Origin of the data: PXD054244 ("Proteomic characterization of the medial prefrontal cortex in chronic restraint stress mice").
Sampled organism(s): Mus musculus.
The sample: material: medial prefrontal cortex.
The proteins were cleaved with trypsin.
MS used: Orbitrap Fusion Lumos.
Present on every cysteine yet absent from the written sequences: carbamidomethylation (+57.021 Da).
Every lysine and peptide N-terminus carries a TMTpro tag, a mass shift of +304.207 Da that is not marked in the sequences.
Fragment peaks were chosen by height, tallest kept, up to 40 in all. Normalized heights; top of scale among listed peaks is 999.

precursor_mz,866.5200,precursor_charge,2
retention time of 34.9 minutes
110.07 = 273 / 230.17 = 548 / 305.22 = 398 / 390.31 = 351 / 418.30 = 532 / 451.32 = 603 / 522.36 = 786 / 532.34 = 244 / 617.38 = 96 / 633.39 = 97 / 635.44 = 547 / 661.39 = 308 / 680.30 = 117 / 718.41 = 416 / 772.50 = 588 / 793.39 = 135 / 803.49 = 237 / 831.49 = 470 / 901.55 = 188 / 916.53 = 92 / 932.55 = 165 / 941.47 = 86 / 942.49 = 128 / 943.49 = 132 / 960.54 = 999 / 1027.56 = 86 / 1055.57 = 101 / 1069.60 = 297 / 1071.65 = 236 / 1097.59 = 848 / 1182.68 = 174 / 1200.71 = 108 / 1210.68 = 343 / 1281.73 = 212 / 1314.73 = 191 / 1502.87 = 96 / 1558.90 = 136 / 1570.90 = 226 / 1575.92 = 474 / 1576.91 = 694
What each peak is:
  451.32 y1
  522.36 y2
  635.44 y3
  772.50 y4
  901.55 y5
  1071.65 y7
  1314.73 y9
  418.30 b1
  532.34 b2
  661.39 b3
  718.41 b4
  831.49 b5
  960.54 b6
  1097.59 b7
  1210.68 b8
  1281.73 b9
  1182.68 y8-H2O
  390.31 a1
  633.39 a3
  803.49 a5
  932.55 a6
  1069.60 a7
  110.07 H immonium
  305.22 whole tag
Putative IDs:
#1 INEGLEHLAK (99%)
PTMs: only the fixed ones
Formula: C65[13C]14H132N16[15N]4O22
Calculated mass: 1731.0176 Da
Precursor mass error: +4.5 ppm
Explained intensity: 74%
Bonds covered: 9 of 9
Protein: Gamma-soluble NSF attachment protein (Napg, Q9CWZ7)
Position in protein: 6-15
Neutral mass: 1731.025 Da
Order taken from the database: none